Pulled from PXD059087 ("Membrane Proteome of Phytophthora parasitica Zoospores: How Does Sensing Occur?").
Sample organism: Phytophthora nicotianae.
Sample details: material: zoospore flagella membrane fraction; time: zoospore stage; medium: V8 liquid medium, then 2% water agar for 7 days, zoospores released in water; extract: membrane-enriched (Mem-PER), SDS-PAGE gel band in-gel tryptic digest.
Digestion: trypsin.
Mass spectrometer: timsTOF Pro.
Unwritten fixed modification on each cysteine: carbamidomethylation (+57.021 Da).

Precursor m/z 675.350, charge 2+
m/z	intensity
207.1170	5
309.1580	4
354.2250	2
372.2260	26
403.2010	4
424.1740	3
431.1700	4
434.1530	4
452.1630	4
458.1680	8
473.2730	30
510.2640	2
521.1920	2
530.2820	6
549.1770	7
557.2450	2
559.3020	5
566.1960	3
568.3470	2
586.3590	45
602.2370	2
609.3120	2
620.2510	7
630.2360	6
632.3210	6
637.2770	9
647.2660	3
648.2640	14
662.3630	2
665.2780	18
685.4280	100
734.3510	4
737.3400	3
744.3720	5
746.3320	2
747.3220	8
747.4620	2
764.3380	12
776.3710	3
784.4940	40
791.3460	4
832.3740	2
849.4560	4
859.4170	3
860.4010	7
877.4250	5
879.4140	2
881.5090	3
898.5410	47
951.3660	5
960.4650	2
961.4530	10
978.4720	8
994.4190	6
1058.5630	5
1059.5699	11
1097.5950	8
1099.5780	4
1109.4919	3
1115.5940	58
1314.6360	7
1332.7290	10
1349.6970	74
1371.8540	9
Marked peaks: y_4 (372.2260), y_5 +T (473.2730), y_6 +L (586.3590), y_7 +V (685.4280), y_8 +V (784.4940), y_9 +N (898.5410), y_10 +C (1058.5630), y_11 +G (1115.5940), b_4 (452.1630), b_5 +N (566.1960), b_6 +V (665.2780), b_7 +V (764.3380), b_8 +L (877.4250), b_9 +T (978.4720), y_6-H2O (568.3470), y_9-NH3 (881.5090), y_11-H2O (1097.5950), b_4-H2O (434.1530), b_5-NH3 (549.1770), b_6-H2O (647.2660), b_7-H2O (746.3320), b_7-NH3 (747.3220), b_8-H2O (859.4170), b_8-NH3 (860.4010), b_9-H2O (960.4650), b_9-NH3 (961.4530), a_6 (637.2770), p (1349.6970), internal GCNV (431.1700)
First choice: SFGCNVVLTPGAK 0.99
Modified residues: only the fixed ones
Formula: C59H96N16O18S
Calculated monoisotopic mass: 1348.6809 Da
Intensity explained: 77%
Backbone bonds with an ion: 8 of 12
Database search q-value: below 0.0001
Measured neutral mass: 1348.685 Da